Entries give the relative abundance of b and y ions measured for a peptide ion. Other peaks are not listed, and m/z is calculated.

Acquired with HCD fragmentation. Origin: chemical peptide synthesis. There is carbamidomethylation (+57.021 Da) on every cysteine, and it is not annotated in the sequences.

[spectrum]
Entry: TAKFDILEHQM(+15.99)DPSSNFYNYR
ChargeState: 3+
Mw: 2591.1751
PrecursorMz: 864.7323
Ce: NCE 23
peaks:
173.092=7 = b2
175.119=5 = y1
301.187=13 = b3
338.182=3 = y2
448.255=18 = b4
452.225=6 = y3
528.280=3 = b9²⁺
563.282=9 = b5
574.262=21 = y9²⁺
592.309=10 = b10²⁺
615.289=8 = y4
631.775=3 = y10²⁺
665.827=12 = b11²⁺
676.366=9 = b6
705.293=2 = y11²⁺
723.340=73 = b12²⁺
762.357=6 = y5
769.322=7 = y12²⁺
771.867=3 = b13²⁺
789.451=7 = b7
815.383=6 = b14²⁺
837.852=21 = y13²⁺
876.400=9 = y6
902.373=13 = y14²⁺
915.920=4 = b16²⁺
918.493=7 = b8
958.915=20 = y15²⁺
963.432=9 = y7
989.454=3 = b17²⁺
1015.457=19 = y16²⁺
1050.464=7 = y8
1055.552=7 = b9
1072.971=34 = y17²⁺
1128.007=2 = b19²⁺
1146.505=70 = y18²⁺
1147.517=100 = y9
1210.552=12 = y19²⁺
1262.544=11 = y10
1409.579=5 = y11
1445.673=5 = b12
1537.638=2 = y12

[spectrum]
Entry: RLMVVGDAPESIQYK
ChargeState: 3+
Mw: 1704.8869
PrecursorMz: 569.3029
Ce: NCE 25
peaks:
147.113=2 = y1
300.189=5 = b5²⁺
310.176=4 = y2
328.699=2 = b6²⁺
386.213=6 = b7²⁺
401.233=3 = b3
421.731=4 = b8²⁺
432.727=100 = y7²⁺
438.235=3 = y3
468.245=8 = y8²⁺
500.301=26 = b4
551.319=3 = y4
599.370=18 = b5
638.351=15 = y5
656.391=6 = b6
767.393=15 = y6
771.418=55 = b7
842.455=52 = b8
864.446=64 = y7
935.483=3 = y8
1050.510=2 = y9
1107.532=4 = y10

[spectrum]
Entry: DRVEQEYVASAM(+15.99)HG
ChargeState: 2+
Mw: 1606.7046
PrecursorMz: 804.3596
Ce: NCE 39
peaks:
213.098=100 = y2
272.135=6 = b2
360.134=7 = y3
371.204=3 = b3
431.171=9 = y4
460.709=10 = b7²⁺
500.246=14 = b4
510.243=7 = b8²⁺
545.762=3 = b9²⁺
628.305=7 = b5
757.348=38 = b6
920.411=32 = b7
1019.479=13 = b8
1090.516=11 = b9
1177.548=8 = b10
1248.585=20 = b11

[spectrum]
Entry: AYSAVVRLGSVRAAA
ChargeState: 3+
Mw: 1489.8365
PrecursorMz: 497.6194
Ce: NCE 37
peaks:
161.092=2 = y2
235.108=7 = b2
322.140=2 = b3
450.772=2 = y9²⁺
500.307=9 = y10²⁺
549.841=17 = y11²⁺
574.331=1 = y6
585.359=19 = y12²⁺
628.875=100 = y13²⁺
631.352=7 = y7
701.402=4 = b14²⁺
710.407=8 = y14²⁺
744.436=6 = y8

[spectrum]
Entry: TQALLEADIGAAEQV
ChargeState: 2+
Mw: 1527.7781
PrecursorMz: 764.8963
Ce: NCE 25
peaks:
230.114=33 = b2
246.145=100 = y2
301.151=54 = b3
375.187=30 = y3
414.235=54 = b4
446.225=21 = y4
527.319=34 = b5
574.283=49 = y6
656.361=32 = b6
687.367=19 = y7
727.398=31 = b7
802.394=15 = y8
842.425=44 = b8
873.431=23 = y9
955.509=62 = b9
1002.474=21 = y10
1012.531=36 = b10
1083.568=36 = b11
1115.558=15 = y11
1154.605=38 = b12

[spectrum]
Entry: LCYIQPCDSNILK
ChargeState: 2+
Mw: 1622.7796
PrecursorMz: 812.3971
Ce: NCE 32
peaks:
147.113=4 = y1
260.197=6 = y2
274.122=84 = b2
373.281=2 = y3
437.185=65 = b3
473.737=2 = y8²⁺
487.324=4 = y4
550.269=7 = b4
574.356=13 = y5
678.328=2 = b5
689.383=5 = y6
849.413=5 = y7
946.466=100 = y8
1074.525=9 = y9
1187.609=11 = y10
1350.672=10 = y11

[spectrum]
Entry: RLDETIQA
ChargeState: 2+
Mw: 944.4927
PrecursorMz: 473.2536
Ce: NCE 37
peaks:
218.114=11 = y2
270.192=4 = b2
308.158=2 = b5²⁺
385.219=40 = b3
514.262=46 = b4
615.310=100 = b5
728.394=22 = b6
856.452=2 = b7

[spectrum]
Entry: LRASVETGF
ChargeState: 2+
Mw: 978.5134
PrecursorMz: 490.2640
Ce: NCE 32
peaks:
166.086=100 = y1
223.108=67 = y2
270.192=4 = b2
324.155=13 = y3
328.690=1 = b6²⁺
341.230=1 = b3
379.214=2 = b7²⁺
407.725=2 = b8²⁺
428.262=8 = b4
527.330=32 = b5
656.373=95 = b6
757.420=43 = b7
814.442=69 = b8

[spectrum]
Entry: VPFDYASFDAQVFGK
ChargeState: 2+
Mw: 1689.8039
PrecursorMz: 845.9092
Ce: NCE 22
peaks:
147.113=3 = y1
197.128=16 = b2
204.134=19 = y2
344.197=9 = b3
351.203=29 = y3
450.271=10 = y4
459.224=19 = b4
578.330=4 = y5
622.287=17 = b5
649.367=14 = y6
693.324=19 = b6
747.849=8 = y13²⁺
764.394=11 = y7
780.356=5 = b7
796.375=100 = y14²⁺
911.462=14 = y8
927.425=4 = b8
998.494=28 = y9
1042.452=8 = b9
1069.531=25 = y10
1113.489=2 = b10
1232.595=13 = y11
1241.547=6 = b11
1340.616=8 = b12
1347.622=11 = y12
1487.684=5 = b13
1494.690=14 = y13
1544.706=1 = b14
1591.743=1 = y14

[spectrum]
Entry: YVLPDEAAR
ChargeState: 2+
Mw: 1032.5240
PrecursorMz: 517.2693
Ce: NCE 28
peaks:
175.119=2 = y1
263.139=66 = b2
317.193=3 = y3
329.661=31 = y6²⁺
376.223=5 = b3
386.203=24 = y7²⁺
446.236=10 = y4
561.263=7 = y5
658.315=100 = y6
771.400=46 = y7
870.468=3 = y8

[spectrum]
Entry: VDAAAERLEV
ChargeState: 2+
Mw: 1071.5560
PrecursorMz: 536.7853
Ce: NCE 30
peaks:
118.086=9 = y1
215.103=98 = b2
247.129=2 = y2
286.140=59 = b3
357.177=14 = b4
358.701=2 = y6²⁺
394.219=2 = y7²⁺
428.214=3 = b5
429.738=3 = y8²⁺
478.246=4 = b9²⁺
516.314=12 = y4
645.357=36 = y5
713.358=7 = b7
716.394=100 = y6
787.431=63 = y7
826.442=8 = b8
858.468=92 = y8
955.484=13 = b9
973.495=51 = y9

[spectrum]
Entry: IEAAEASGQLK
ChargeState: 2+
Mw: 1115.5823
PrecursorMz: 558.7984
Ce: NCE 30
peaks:
147.113=7 = y1
243.134=92 = b2
260.197=4 = y2
314.171=28 = b3
366.698=1 = y7²⁺
385.208=7 = b4
388.255=2 = y3
402.217=1 = y8²⁺
445.277=10 = y4
514.251=2 = b5
532.309=19 = y5
603.346=34 = y6
732.389=30 = y7
803.426=31 = y8
874.463=100 = y9
1003.505=23 = y10